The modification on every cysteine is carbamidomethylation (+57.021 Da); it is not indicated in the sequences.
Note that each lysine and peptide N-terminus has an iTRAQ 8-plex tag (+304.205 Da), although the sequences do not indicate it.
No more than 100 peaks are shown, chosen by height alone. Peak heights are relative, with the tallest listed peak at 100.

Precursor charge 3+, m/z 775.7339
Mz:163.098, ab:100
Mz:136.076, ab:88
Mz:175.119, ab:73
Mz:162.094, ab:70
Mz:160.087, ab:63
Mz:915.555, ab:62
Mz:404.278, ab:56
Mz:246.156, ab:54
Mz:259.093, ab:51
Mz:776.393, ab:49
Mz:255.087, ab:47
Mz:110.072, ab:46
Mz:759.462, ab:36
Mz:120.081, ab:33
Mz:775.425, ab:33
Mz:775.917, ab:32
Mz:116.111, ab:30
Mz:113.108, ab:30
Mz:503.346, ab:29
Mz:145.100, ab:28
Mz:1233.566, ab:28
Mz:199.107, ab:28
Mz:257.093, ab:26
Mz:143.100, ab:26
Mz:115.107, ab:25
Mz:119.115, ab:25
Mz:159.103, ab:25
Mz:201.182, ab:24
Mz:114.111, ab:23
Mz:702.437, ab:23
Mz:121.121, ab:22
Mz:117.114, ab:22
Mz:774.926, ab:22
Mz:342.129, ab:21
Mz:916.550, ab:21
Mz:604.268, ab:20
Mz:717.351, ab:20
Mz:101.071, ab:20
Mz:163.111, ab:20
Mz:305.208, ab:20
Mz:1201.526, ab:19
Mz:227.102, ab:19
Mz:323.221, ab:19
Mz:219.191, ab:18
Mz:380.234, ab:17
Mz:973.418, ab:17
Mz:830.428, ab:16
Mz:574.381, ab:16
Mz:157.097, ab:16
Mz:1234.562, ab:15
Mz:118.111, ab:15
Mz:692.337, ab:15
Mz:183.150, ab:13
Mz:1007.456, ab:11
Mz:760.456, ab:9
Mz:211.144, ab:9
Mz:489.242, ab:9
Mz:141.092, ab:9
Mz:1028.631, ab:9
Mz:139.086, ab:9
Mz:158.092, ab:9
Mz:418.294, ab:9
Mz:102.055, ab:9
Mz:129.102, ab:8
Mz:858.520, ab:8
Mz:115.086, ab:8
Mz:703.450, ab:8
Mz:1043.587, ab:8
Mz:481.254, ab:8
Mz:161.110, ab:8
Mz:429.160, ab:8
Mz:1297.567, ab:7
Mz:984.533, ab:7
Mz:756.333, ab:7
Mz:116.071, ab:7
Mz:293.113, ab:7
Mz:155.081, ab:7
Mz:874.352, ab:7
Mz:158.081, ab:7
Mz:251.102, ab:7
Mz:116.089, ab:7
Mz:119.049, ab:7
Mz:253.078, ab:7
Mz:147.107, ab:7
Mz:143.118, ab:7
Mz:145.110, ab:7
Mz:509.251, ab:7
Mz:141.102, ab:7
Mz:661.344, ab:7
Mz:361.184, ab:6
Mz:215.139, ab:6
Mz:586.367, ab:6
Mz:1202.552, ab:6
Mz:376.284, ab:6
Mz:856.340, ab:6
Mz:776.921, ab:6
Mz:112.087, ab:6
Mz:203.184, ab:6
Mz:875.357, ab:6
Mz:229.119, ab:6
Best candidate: VVAQGVGIPEDSIFTM(+15.99)ADR 99%
Mods: oxidation on M16; Molecular formula: C94[13C]7H165N26[15N]O33S; Theoretical neutral mass: 2324.1989 Da; Explained intensity: 34%; Bonds covered: 11 of 18; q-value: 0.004; Source protein: Protein AMBP (AMBP, P02760); Protein positions: 167-185; Species: Homo sapiens; Precursor neutral mass: 2324.180 Da; Order not shown by the fragments: P9-I13, F14-M16, A17-D18
Matched peaks:
- imm Q, 101.071
- imm E, 102.055
- imm R-17, 112.087
- reporter ion, 113.108
- reporter ion, 114.111
- reporter ion, 115.107
- reporter ion, 116.111
- reporter ion, 117.114
- reporter ion, 118.111
- reporter ion, 119.115
- reporter ion, 121.121
- y1-17, 158.092
- y1, 175.119
- int PED, 342.129
- y3, 361.184
- a1, 376.284
- b1, 404.278
- int PEDS, 429.160
- b2, 503.346
- b3, 574.381
- y6-64, 692.337
- b4, 702.437
- y6, 756.333
- b5, 759.462
- b6, 858.520
- b7, 915.555
- b7 isotope, 916.550
- b8, 1028.631
- y11-64, 1233.566
- y11-64 isotope, 1234.562
- y11, 1297.567

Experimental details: Species sampled: Homo sapiens. Sample details: material: uterosacral ligament connective tissue. The enzyme used for digestion was trypsin. For these measurements the instrument was Q Exactive.